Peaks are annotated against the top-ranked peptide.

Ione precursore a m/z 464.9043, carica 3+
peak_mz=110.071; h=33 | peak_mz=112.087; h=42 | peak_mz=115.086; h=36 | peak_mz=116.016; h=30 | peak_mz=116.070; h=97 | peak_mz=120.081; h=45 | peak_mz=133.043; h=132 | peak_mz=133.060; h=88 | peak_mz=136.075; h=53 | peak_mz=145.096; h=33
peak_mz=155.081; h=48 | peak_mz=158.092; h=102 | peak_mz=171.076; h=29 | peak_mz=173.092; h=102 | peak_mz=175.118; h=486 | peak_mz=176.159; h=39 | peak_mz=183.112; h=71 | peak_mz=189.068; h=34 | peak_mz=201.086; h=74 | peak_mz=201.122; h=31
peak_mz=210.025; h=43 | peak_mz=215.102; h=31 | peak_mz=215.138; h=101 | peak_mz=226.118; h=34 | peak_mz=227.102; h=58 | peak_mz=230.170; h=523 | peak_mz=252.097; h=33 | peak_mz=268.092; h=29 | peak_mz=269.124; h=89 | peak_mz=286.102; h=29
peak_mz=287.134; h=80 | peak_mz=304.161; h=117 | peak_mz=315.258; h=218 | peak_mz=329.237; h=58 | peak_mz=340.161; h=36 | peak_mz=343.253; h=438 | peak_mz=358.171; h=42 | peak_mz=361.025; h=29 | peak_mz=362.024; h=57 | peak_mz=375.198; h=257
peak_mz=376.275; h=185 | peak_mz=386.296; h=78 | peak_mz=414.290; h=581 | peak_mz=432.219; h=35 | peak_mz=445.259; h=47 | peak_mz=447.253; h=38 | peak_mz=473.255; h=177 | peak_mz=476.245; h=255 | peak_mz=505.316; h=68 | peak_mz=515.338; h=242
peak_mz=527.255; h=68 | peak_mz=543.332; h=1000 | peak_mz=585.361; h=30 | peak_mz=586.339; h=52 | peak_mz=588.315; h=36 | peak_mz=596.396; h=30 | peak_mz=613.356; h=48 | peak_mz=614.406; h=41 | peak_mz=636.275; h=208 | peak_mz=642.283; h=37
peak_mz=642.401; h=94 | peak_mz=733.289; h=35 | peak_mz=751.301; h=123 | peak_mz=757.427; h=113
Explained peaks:
175.118 → y1+ +R
304.161 → y2+ +E
375.198 → y3+ +A
476.245 → y4+ +T
636.275 → y5+ +C(+57.02)
751.301 → y6+ +D
343.253 → b1+ +(+229.16)-I
414.290 → b2+ +A
543.332 → b3+ +E
642.401 → b4+ +V
757.427 → b5+ +D
158.092 → y1-NH3+
287.134 → y2-NH3+
358.171 → y3-NH3+
733.289 → y6-H2O+
315.258 → a1+
386.296 → a2+
515.338 → a3+
614.406 → a4+
145.096 → int(TA-CO)
155.081 → int(TA-H2O)
173.092 → int(TA)
201.086 → int(AE)
215.102 → int(VD)
112.087 → immonium R-NH3
133.043 → immonium C(cam)
230.170 → whole tag
Potential peptides:
1. (+229.16)-IAEVDC(+57.02)TAER (confidence 99%)
Modifications: a TMT 6/10/11-plex tag on the N-terminus and carbamidomethylation on C6; Elemental formula: C54[13C]4H98N15[15N]O21S; Error: -0.5 ppm; Share of listed intensity explained: 73%; Bonds covered: 9 of 9; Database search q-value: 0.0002; Protein match: Thioredoxin domain-containing protein 5 (TXNDC5, Q8NBS9); Protein's organism: Homo sapiens; Order not shown by the fragments: none

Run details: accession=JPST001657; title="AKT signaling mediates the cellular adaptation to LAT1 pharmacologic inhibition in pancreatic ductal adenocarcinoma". The sample under study is from Homo sapiens. Sample conditions: strain: MIA PaCa-2; material: cells. Digestion enzyme: trypsin. Measurements were performed with Q Exactive as the instrument.